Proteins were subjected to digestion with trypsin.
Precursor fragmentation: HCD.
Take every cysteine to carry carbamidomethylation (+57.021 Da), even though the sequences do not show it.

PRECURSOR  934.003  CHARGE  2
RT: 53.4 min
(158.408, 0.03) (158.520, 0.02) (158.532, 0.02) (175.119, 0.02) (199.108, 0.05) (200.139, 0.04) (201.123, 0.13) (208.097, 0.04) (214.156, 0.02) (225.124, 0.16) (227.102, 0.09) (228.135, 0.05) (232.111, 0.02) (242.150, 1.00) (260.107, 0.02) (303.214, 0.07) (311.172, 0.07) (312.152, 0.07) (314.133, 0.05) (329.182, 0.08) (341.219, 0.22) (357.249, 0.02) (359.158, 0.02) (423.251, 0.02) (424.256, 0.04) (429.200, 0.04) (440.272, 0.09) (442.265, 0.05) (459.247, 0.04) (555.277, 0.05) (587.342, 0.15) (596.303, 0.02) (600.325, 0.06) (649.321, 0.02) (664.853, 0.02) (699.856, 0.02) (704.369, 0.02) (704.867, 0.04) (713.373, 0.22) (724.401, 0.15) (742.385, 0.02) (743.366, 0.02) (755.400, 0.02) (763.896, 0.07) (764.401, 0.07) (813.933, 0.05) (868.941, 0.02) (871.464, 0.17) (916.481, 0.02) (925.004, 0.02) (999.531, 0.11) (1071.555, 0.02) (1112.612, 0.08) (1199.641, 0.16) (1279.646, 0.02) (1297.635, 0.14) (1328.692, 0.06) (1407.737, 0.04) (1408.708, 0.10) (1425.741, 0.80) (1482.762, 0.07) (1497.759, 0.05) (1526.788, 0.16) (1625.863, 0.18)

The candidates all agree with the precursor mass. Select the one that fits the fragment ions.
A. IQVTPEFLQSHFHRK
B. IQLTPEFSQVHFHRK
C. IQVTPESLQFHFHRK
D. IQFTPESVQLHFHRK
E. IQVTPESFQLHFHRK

It's C: IQVTPESLQFHFHRK.

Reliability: 99%
Peak assignments: 303.214 (y2); 440.272 (y3); 587.342 (y4); 724.401 (y5); 871.464 (y6); 999.531 (y7); 1112.612 (y8); 1199.641 (y9); 600.325 (y9++); 1328.692 (y10); 664.853 (y10++); 1425.741 (y11); 713.373 (y11++); 1526.788 (y12); 763.896 (y12++); 1625.863 (y13); 242.150 (b2); 341.219 (b3); 442.265 (b4); 755.400 (b7); 423.251 (y3-NH3); 1407.737 (y11-H2O); 1408.708 (y11-NH3); 704.369 (y11-H2O++); 704.867 (y11-NH3++); 868.941 (y14-NH3++); 225.124 (b2-NH3); 424.256 (b4-H2O); 214.156 (a2); 925.004 (p-H2O++); 199.108 (internal TP); 200.139 (internal QV-CO); 201.123 (internal VT); 227.102 (internal PE); 228.135 (internal QV); 311.172 (internal QVT-H2O); 314.133 (internal PES); 329.182 (internal QVT); 555.277 (internal PESLQ); 764.401 (y12++ isotope)